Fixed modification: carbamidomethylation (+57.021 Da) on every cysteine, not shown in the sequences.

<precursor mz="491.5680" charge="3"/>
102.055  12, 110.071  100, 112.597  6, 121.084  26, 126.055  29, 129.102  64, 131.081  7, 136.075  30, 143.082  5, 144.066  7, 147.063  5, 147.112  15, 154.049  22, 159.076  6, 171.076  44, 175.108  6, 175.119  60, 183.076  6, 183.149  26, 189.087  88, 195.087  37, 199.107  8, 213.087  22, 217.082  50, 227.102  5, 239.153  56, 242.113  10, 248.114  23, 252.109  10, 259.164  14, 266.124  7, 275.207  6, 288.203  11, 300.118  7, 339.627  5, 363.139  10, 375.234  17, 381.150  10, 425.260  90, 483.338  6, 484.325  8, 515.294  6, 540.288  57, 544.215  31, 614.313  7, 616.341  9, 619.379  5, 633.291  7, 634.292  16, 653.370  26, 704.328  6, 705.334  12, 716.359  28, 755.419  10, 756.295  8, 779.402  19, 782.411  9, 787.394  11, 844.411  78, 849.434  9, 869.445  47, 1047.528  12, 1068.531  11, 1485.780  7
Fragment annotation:
175.119: y1
288.203: y2
425.260: y3
540.288: y4
653.370: y5
782.411: y6
869.445: y7
1068.531: y9
217.082: b2
300.118: b3-H2O
189.087: a2
102.055: Imm-E
110.071: Imm-H
Proposed peptides:
1) SETSAQSELN(deam)HLR, 0.99
Mods: deamidation on N10
Monoisotopic mass: 1471.6903 Da
Precursor error: -5.5 ppm
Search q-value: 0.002
Order not fixed by the main ion series: S1-E2, T3-S4, A5-Q6

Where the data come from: The material is from Schistosoma mansoni. Sample details: material: esophageal fragment of adult worm; time: adult, 45 days after mouse infection. The protein sample was treated with trypsin for digestion. Source instrument: Q Exactive HF.